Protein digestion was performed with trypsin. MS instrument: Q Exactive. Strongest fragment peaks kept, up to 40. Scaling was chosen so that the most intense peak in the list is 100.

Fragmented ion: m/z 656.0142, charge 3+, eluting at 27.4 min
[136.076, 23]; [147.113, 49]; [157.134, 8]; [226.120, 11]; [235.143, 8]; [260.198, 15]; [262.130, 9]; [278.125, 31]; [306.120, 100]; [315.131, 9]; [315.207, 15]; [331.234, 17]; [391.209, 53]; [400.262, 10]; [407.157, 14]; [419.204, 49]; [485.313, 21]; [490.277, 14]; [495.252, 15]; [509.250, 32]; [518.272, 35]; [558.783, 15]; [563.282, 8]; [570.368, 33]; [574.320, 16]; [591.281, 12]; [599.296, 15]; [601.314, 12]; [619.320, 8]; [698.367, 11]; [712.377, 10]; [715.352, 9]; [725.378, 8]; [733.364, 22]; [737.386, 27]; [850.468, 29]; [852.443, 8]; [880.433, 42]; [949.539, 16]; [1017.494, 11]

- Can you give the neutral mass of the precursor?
  A neutral mass of 1965.021 Da follows from (m/z − 1.00728) × 3.

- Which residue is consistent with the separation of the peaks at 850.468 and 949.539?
  The interval measures 99.071 and matches valine (V), residue mass 99.068.

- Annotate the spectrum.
  147.113 [y1 +K]; 260.198 [y2 +I]; 331.234 [y3 +A]; 574.320 [y6 +GAD]; 737.386 [y7 +Y]; 850.468 [y8 +I]; 949.539 [y9 +V]; 306.120 [b3 +[Gln->pyro-Glu]-QGH]; 419.204 [b4 +I]; 518.272 [b5 +V]; 619.320 [b6 +T]; 733.364 [b7 +N]; 880.433 [b8 +F]; 1017.494 [b9 +H]; 509.250 [b9²⁺]; 558.783 [b10²⁺ +V]; 601.314 [b6-H2O]; 715.352 [b7-H2O]; 278.125 [a3]; 391.209 [a4]; 490.277 [a5]; 852.443 [a8]; 315.131 [int GADA]; 407.157 [int YGAD]; 136.076 [imm. Y]

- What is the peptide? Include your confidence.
  [Gln->pyro-Glu]-QGHIVTNFHVIYGADAIK, 0.99

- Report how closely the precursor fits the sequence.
  With a calculated m/z of 656.0109, the error comes to +5.0 ppm.

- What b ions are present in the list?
  b3, b4, b5, b6, b7, b8, b9 and b10.

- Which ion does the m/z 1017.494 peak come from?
  The peak at m/z 1017.494 is the ion b9, which here means the first 9 residues (QGHIVTNFH), charge 1+.